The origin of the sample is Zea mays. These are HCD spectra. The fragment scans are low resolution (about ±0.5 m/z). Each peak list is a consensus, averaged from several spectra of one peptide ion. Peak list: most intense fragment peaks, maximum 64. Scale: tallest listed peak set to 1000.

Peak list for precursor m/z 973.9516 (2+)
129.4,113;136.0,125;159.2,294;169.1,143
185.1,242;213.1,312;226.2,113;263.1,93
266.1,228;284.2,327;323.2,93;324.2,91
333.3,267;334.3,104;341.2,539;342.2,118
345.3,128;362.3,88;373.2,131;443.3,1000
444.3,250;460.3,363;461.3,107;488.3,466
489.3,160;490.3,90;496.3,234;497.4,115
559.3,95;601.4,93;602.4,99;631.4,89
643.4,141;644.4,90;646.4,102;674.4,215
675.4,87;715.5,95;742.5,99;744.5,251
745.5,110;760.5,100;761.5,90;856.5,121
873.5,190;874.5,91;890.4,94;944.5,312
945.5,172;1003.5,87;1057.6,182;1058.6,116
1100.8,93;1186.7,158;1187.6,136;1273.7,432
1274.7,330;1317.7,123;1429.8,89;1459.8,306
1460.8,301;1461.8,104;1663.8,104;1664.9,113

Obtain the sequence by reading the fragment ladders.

The precursor at m/z 973.9516, charge 2+, has a neutral mass of 1945.889 Da.

y fragments, read from the C-terminus, starting with one water and one proton (19.018):
y2 333.3: +314.3 = a mass that would fit K/Q + W
y3 496.3: +163.0 = Y
y4 643.4: +147.1 = F
y5 744.5: +101.1 = T
y6 873.5: +129.0 = E
y7 944.5: +71.0 = A
y8 1057.6: +113.1 = L/I
y9 1186.7: +129.1 = E
y10 1273.7: +87.0 = S
y11 1459.8: +186.1 = W
y13 1663.8: +204.0 = a mass that would fit C + T, or F + G, or G + M(+15.99)
Step from the final y ion to the whole peptide (MH+): 283.1 = a mass that would fit P + W

We read the b series from the N-terminus, starting from a proton (1.007):
b2 213.1: +212.1 = a mass that would fit D + P, or L/I + V
b3 284.2: +71.1 = A
b4 341.2: +57.0 = G
b5 488.3: +147.1 = F
b6 674.4: +186.1 = W
b8 890.4: +216.0 = a mass that would fit C + L/I, or D + T, or E + S
b9 1003.5: +113.1 = L/I

From these steps alone: {212.1}AGFWSELAETFY{314.3}. L is written for L/I.

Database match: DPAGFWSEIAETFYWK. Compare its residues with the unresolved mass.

212.1 Da is DP, whose residues add up to 212.080.
314.3 Da is WK, whose residues add up to 314.174.
Total: 1945.889 Da calculated, 1945.889 Da from the precursor.

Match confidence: secure, 99%
Ion assignments:
immonium Y	136.0
immonium W	159.2
a2	185.1
b2	213.1
b3-H2O	266.1
b3	284.2
b4-H2O	323.2
y2	333.3
b4	341.2
a5	460.3
b5	488.3
b5 M+1	489.3
y3	496.3
y4	643.4
a6	646.4
b6	674.4
b6 M+1	675.4
y5	744.5
y5 M+1	745.5
y6-NH3	856.5
y6	873.5
y6 M+1	874.5
b8	890.4
y7	944.5
y7 M+1	945.5
b9	1003.5
y8	1057.6
y8 M+1	1058.6
y9	1186.7
y9 M+1	1187.6
y10	1273.7
y10 M+1	1274.7
y11	1459.8
y11 M+1	1460.8
y13	1663.8
y13 M+1	1664.9